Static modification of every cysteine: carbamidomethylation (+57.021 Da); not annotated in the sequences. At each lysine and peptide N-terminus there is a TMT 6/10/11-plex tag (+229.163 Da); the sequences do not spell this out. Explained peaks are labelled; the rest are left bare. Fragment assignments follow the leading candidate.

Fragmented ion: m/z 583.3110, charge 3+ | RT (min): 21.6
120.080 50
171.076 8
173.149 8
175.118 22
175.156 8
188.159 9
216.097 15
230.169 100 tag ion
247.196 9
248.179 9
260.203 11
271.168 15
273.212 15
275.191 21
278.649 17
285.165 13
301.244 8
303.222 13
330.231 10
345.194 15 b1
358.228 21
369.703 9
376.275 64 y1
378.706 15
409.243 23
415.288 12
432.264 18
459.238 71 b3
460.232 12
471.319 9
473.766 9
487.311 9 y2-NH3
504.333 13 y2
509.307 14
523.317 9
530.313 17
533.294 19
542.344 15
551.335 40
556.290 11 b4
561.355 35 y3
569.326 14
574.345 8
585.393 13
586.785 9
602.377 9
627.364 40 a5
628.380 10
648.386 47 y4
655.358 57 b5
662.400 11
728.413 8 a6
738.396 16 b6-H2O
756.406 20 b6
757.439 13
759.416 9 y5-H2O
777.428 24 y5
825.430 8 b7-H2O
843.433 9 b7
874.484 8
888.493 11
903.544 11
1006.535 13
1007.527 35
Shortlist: {"DGGPVTSQESGQK": "99%"}
Monoisotopic mass: 1746.9154 Da
Mass error: -2.4 ppm
Protein match: Fanconi anemia group D2 protein (FANCD2, Q9BXW9)
Protein positions: 711-723
Species: Homo sapiens
Observed mass: 1746.911 Da
Residues the ladder does not order: none

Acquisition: Species sampled: Homo sapiens. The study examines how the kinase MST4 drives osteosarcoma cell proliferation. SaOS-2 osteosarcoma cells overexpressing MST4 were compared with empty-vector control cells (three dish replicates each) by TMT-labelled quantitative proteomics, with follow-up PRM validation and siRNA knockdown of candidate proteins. Sample conditions: strain: SaOS-2; material: osteosarcoma cells; tmt mix: MST4 overexpression and empty vector control, three replicates each. Proteins were digested with trypsin. MS instrument: Orbitrap Fusion | fragmentation: HCD.